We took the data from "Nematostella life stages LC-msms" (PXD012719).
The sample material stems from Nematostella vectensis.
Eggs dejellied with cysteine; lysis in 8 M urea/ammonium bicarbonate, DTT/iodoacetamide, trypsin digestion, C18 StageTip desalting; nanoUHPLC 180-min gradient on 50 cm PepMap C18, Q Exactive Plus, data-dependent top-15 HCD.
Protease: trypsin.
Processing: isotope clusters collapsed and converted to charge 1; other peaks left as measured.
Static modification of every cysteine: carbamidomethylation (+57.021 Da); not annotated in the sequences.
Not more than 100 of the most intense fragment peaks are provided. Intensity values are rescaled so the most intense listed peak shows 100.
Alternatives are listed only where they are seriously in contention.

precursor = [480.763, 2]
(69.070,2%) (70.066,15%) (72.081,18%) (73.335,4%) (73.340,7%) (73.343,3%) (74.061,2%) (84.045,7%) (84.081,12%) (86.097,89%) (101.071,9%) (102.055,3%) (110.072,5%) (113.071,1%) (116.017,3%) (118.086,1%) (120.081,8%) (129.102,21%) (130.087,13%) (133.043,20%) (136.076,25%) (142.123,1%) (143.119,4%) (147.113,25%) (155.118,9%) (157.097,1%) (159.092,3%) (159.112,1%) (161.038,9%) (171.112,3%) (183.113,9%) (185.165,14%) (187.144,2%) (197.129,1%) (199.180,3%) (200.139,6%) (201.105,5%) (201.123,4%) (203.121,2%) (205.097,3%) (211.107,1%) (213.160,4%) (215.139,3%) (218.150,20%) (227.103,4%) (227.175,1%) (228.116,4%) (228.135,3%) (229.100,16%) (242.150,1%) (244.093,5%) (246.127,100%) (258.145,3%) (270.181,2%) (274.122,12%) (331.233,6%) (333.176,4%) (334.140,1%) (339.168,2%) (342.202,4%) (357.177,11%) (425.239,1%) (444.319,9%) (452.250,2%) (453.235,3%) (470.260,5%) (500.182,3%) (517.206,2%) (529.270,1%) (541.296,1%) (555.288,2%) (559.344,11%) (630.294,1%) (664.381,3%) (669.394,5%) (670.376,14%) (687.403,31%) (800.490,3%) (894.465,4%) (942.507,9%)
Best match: CIQDLLAK
ID confidence: near certain
Mods: only the fixed ones
Calculated monoisotopic mass: 959.5110 Da
Share of listed intensity explained: 65%
Bond coverage: 7 of 7
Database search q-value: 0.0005
Organism: Nematostella vectensis
Precursor neutral mass: 959.511 Da
Residues the ladder does not order: none
Peak identities: {"84.05": "immonium Q-NH3", "84.08": "immonium K-NH3", "86.10": "immonium L/I", "101.07": "immonium Q", "129.10": "y(1)-H2O", "130.09": "y(1)-NH3", "133.04": "a(1)", "147.11": "y(1)", "199.18": "internal-LL-CO", "200.14": "y(2)-H2O", "201.12": "y(2)-NH3", "218.15": "y(2)", "227.18": "internal-LL", "242.15": "internal-IQ", "244.09": "internal-QD", "246.13": "a(2)", "274.12": "b(2)", "331.23": "y(3)", "342.20": "internal-DLL", "357.18": "internal-IQD", "444.32": "y(4)", "470.26": "internal-IQDL", "500.18": "b(4)-NH3", "517.21": "b(4)", "559.34": "y(5)", "630.29": "b(5)", "669.39": "y(6)-H2O", "670.38": "y(6)-NH3", "687.40": "y(6)", "800.49": "y(7)"}